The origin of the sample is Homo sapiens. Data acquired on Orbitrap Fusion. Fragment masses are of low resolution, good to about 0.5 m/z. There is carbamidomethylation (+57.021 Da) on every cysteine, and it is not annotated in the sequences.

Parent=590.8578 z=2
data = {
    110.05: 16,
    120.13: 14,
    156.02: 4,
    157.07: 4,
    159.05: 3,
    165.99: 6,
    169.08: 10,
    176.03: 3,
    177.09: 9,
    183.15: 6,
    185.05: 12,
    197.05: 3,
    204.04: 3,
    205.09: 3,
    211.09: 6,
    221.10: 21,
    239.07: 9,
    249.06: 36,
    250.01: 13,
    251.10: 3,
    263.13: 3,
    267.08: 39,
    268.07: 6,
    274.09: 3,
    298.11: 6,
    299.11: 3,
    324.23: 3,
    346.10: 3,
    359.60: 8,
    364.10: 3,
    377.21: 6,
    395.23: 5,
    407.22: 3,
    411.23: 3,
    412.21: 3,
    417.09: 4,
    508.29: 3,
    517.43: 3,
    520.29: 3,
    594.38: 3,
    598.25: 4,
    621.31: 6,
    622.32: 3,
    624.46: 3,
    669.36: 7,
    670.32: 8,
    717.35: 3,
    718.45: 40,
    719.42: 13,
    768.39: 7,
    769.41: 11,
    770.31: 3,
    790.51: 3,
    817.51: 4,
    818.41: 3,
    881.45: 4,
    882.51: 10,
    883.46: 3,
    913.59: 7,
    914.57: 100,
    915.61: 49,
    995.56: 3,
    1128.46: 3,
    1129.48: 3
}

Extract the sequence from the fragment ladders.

Given a precursor m/z of 590.8578 and a charge of 2+, the neutral mass equals 1179.701 Da.

Reading from the C-terminal end, the y series starts at water plus a proton (19.018):
y 185.05: +166.03 = a gap, left open
y 298.11: +113.06 = L/I
y 395.23: +97.12 = P
y 508.29: +113.06 = L/I
y 621.31: +113.02 = L/I
y 718.45: +97.14 = P
y 817.51: +99.06 = V
y 914.57: +97.06 = P
Gap from the last y ion to MH+: 266.14 = possibly E + H (order not shown)

b series, read from the N-terminus, starting from a proton (1.007):
b2 267.08: +266.07 = possibly E + H (order not shown)
b3 364.10: +97.02 = P
b 883.46: +519.36 = a gap, left open
Delta mass, final b ion to full peptide (MH+ minus water): 279.24 = a gap, left open

Together the steps give <gap 266.07>PVPLLPL<gap 166.03>, with each open stretch written as its mass. I and L are not distinguished.

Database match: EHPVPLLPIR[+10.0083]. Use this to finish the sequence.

266.07 Da is EH, whose residues add up to 266.102.
166.03 Da is R[+10.0083], whose residues add up to 166.109.
Its calculated mass is 1179.700 Da, and the precursor gives 1179.701.

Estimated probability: 0.99
Fragment assignments:
y8	914.57
y8 isotope	915.61
y6	718.45
b2	267.08
b2-H2O	249.06
imm. H	110.05
y6 isotope	719.42
y1	185.05
b7-NH3	769.41
a2	239.07
b7-H2O	768.39
y3-H2O	377.21
y2	298.11
y5	621.31
y3	395.23
y7	817.51
b3	364.10
b3-H2O	346.10
y5 isotope	622.32
y4	508.29
b8	883.46
b7-NH3 isotope	770.31
y7 isotope	818.41